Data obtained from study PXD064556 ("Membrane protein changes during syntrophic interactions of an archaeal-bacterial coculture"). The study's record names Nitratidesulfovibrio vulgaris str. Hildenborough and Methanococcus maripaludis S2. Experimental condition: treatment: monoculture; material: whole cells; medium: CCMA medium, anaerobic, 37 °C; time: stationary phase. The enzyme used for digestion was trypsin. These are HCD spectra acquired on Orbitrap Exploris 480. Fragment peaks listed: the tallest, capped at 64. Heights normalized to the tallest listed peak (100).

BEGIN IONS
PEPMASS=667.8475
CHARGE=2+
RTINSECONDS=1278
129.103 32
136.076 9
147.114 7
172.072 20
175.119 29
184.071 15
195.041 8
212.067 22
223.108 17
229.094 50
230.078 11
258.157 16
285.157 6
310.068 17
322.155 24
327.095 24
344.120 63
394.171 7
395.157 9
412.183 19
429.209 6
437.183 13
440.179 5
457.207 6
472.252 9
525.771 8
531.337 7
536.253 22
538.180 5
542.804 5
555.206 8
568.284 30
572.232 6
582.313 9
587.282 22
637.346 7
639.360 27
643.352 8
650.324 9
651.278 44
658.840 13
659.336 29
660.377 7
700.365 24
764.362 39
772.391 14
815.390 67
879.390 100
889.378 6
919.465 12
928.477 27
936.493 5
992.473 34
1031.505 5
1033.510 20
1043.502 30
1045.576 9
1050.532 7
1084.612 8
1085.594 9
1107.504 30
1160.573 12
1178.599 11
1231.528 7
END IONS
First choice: GNINFEESLRR (confidence 99%)
Mods: none
Monoisotopic mass: 1333.6739 Da
Mass error: +4.9 ppm
Matched intensity: 17%
Backbone bonds with an ion: 6 of 10
Protein match: phosphoserine phosphatase (serB, Q6LZT2)
Measured neutral mass: 1333.680 Da
Interpreted peaks: 175.119 -> y1 | 659.336 -> prec-NH3(2+) | 1033.510 -> y8-NH3 | 172.072 -> b2 | 772.391 -> y6-NH3 | 658.840 -> prec-H2O(2+) | 919.465 -> y7-NH3 | 1160.573 -> b10 | 582.313 -> y9(2+) | 643.352 -> y5-NH3 | 525.771 -> y8(2+) | 1050.532 -> y8 | 660.377 -> y5 | 531.337 -> y4 | 285.157 -> b3 | 936.493 -> y7